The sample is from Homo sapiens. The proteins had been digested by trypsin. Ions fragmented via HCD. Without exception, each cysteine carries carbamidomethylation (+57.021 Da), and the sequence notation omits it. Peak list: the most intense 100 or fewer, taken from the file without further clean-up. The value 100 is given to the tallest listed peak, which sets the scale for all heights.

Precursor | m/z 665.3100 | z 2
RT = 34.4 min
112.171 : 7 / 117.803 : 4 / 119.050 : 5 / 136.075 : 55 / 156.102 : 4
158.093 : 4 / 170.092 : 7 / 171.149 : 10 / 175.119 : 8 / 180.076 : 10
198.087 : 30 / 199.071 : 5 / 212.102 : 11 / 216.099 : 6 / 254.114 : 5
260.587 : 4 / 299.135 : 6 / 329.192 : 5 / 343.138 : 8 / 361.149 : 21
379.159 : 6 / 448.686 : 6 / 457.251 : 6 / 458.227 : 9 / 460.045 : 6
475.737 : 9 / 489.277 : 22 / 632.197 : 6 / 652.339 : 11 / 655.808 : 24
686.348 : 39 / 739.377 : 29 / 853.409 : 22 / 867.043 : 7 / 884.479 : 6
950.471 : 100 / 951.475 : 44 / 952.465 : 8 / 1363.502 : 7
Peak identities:
136.075: immonium Y
158.093: y1-NH3
175.119: y1
198.087: b2-H2O
199.071: b2-NH3
212.102: int(PN)
216.099: b2
299.135: int(PNS)
361.149: b3-H2O
379.159: b3
475.737: y8^2
489.277: y4
652.339: y5
655.808: p-H2O^2
739.377: y6
853.409: y7
950.471: y8
951.475: y8 iso1
Shortlist:
* QSYPNSYSLNR as its M+1 isotope | good, 90%
Chemical formula: C57H85N17O20 | Calculated mass: 1327.6157 Da | Cleavages seen: 7 of 10 | Protein: Solute carrier family 35 member E1 (SLC35E1, Q96K37) | Protein's organism: Homo sapiens | Precursor neutral mass: 1328.605 Da (M+1 peak)